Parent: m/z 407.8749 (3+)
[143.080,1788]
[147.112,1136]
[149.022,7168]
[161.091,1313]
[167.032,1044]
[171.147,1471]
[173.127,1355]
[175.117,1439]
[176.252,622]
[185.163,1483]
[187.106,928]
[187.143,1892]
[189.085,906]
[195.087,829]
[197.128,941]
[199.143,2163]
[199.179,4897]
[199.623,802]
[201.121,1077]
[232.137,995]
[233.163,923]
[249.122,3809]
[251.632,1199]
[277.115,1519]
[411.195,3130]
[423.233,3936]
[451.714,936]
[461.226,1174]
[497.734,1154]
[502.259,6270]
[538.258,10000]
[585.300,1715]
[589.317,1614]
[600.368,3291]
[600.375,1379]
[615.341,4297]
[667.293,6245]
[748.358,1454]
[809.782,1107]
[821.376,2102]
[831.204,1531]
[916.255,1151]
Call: HGDTVPLEEPK
ID confidence: 0.40
Alternative assignments: none of these (0.60)
Assigned peaks:
y1: 147.112
y3^2: 187.106
y4: 502.259
y4^2: 251.632
y5: 615.341
b2: 195.087
b10^2: 538.258

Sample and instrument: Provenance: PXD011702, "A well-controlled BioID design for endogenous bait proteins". Taxon: Homo sapiens. Recorded for this sample: strain: HCT116; material: cells; treatment: doxorubicin and biotin; dose: doxorubicin 1 µM; biotin 50 µM; time: 24 h; medium: McCoy's 5A with dialyzed FBS; extract: streptavidin enrichment of biotinylated proteins. Enzyme used for proteolysis: trypsin. MS instrument: Q Exactive. The peak lists were processed by MaxQuant, which moves fragments of known charge to their 1+ m/z.